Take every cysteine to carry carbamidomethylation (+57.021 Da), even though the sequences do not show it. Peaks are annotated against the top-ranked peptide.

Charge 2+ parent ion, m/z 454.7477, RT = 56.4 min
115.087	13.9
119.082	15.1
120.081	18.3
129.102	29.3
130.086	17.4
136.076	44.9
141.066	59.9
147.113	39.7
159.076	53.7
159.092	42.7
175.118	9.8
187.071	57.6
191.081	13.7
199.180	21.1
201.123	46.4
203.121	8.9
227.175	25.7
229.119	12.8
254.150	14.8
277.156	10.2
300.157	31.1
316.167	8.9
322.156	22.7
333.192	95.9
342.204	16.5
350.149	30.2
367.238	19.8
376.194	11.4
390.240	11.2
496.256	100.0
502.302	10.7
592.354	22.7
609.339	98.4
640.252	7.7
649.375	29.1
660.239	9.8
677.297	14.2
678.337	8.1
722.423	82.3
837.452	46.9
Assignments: y1 (147.113), y2 (333.192), y3 (496.256), y4 (609.339), y5 (722.423), y6 (837.452), b2 (187.071), b3 (300.157), y1-H2O (129.102), y1-NH3 (130.086), y2-NH3 (316.167), a2 (159.076), internal-LL-CO (199.180), internal-DL-CO (201.123), internal-LL (227.175), internal-DL (229.119), internal-LY (277.156), internal-YW-CO (322.156), internal-DLL (342.204), internal-YW (350.149), internal-LLY (390.240), imm. Y (136.076), imm. W (159.092)
Hits:
* ADLLYWK (secure)
Chemical formula: C45H65N9O11
Theoretical neutral mass: 907.4804 Da
Precursor error: +0.5 ppm
Matched intensity: 77%
Bonds covered: 6 of 6
Taxon: Mus musculus
Residues the ladder does not order: none

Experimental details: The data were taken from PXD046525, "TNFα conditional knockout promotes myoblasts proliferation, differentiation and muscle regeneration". Origin (species): Mus musculus. Recorded for this sample: material: primary myoblasts; genotype: floxed control (Tnf flox); time: 2 days differentiation; extract: cytoplasmic protein fraction. The enzyme used for digestion was trypsin. These are HCD spectra acquired on Orbitrap Exploris 480.